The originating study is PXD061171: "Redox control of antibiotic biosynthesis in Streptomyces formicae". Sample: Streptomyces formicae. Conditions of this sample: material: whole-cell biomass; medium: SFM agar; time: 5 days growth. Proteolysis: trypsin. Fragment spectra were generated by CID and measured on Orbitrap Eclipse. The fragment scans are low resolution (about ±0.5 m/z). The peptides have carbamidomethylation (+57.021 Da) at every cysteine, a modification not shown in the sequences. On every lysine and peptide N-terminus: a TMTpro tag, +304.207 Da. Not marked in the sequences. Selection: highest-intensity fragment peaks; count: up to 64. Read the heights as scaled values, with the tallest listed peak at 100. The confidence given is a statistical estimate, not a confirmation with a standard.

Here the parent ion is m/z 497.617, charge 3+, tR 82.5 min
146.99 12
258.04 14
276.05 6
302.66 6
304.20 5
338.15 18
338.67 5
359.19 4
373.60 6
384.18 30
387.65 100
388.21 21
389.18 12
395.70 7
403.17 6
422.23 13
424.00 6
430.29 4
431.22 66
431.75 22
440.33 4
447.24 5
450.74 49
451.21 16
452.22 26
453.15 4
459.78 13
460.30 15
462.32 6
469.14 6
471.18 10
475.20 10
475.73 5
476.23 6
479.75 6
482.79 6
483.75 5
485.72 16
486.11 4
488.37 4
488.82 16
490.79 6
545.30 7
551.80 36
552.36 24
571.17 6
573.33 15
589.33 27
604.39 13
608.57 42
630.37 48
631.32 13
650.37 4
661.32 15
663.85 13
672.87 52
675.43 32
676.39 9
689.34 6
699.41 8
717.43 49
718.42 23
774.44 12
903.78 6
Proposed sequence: AVEAVSGALLEQ
Confidence: confident, 99%
PTMs: only the fixed ones; Chemical formula: C59[13C]7H112N14[15N]2O22; Theoretical neutral mass: 1489.8313 Da; Explained intensity: 50%; Bonds covered: 9 of 11; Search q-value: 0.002; Source protein: Chaperonin GroEL (groEL, A0A291QB28); Location: 122-133
Peak labels: y1 +Q 146.99 | y2 +E 276.05 | y5 +ALL 573.33 | y6 +G 630.37 | y7 +S 717.43 | b2 +AV 475.20 | b3 +E 604.39 | b4 +A 675.43 | b5 +V 774.44 | b6++ +S 431.22 | b7++ +G 459.78 | b9++ +AL 551.80 | b10++ +L 608.57 | b11++ +E 672.87 | y2-H2O 258.04 | b6-H2O++ 422.23 | b7-H2O++ 450.74 | y6 isotope 631.32 | b4 isotope 676.39 | y7 isotope 718.42